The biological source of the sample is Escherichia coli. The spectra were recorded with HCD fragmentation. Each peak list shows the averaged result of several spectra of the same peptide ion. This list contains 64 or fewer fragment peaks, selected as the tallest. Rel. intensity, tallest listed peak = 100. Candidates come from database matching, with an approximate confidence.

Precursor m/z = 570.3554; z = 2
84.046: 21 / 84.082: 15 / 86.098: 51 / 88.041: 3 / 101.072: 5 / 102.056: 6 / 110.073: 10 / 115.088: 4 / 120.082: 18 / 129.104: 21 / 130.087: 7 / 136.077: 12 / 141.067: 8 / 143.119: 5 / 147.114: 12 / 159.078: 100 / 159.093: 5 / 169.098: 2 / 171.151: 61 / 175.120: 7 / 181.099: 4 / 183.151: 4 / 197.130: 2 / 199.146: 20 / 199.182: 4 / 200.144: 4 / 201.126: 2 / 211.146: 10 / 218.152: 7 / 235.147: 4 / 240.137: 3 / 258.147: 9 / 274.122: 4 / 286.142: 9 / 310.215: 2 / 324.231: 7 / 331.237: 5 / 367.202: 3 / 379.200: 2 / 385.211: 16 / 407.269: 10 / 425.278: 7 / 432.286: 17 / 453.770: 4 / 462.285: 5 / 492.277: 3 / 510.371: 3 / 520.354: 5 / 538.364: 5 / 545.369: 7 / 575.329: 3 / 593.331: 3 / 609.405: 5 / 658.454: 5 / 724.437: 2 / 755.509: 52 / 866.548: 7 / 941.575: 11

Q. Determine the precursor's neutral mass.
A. Computed: 1138.696 Da. Method: (m/z − 1.00728) × 2.

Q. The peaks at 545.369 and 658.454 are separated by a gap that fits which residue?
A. Difference 113.085, in line with leucine or isoleucine (L/I) (residue mass 113.084).

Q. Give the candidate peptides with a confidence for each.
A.
#1 VVE[+57.0215]PLITLAK, 90%
#2 [+57.0215]-VVEPLITLAK, 10%

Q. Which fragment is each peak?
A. imm(K-NH3) = 84.082, imm(L/I) = 86.098, y1-H2O = 129.104, y1-NH3 = 130.087, y1 = 147.114, a2 = 171.151, internal-PL-CO = 183.151, b2 = 199.146, y2-H2O = 200.144, y2-NH3 = 201.126, internal-PL = 211.146, y2 = 218.152, internal-VE[+57.0215]-CO = 258.147, internal-VE[+57.0215] = 286.142, internal-PLI = 324.231, y3 = 331.237, b3-H2O = 367.202, b3 = 385.211, internal-PLIT = 425.278, y4 = 432.286, y8-H2O 2+ = 462.285, internal-PLITL = 538.364, y5 = 545.369, internal-PLITLA = 609.405, y6 = 658.454, y7 = 755.509, y8 = 941.575